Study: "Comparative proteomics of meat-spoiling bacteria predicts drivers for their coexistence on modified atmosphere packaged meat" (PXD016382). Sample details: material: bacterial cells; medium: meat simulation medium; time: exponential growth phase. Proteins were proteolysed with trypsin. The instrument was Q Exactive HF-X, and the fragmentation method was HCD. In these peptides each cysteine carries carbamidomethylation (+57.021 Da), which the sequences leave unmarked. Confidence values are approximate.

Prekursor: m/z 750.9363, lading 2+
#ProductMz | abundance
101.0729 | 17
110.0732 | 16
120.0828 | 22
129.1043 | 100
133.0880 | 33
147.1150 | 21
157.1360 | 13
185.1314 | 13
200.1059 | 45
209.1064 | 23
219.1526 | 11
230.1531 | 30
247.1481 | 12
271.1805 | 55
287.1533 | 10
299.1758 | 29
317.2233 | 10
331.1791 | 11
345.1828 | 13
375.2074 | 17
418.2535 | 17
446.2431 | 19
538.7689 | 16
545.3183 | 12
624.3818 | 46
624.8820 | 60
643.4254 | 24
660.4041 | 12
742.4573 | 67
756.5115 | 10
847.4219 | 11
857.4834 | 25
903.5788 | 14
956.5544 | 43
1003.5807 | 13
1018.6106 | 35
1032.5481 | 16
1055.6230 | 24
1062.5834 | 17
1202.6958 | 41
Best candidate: AAGVFVVDPNGITIK
ID confidence: 0.99
Theoretical neutral mass: 1499.8348 Da; Share of listed intensity explained: 53%; Backbone bonds with an ion: 7 of 14; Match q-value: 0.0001; Residues the ladder does not order: A1-G3, P9-I14
Fragment ions:
147.1150  y1
742.4573  y7
857.4834  y8
956.5544  y9
1055.6230  y10
1202.6958  y11
200.1059  b3
299.1758  b4
446.2431  b5
545.3183  b6
129.1043  y1-18
271.1805  a4
418.2535  a5
375.2074  internal AGVF
120.0828  immonium F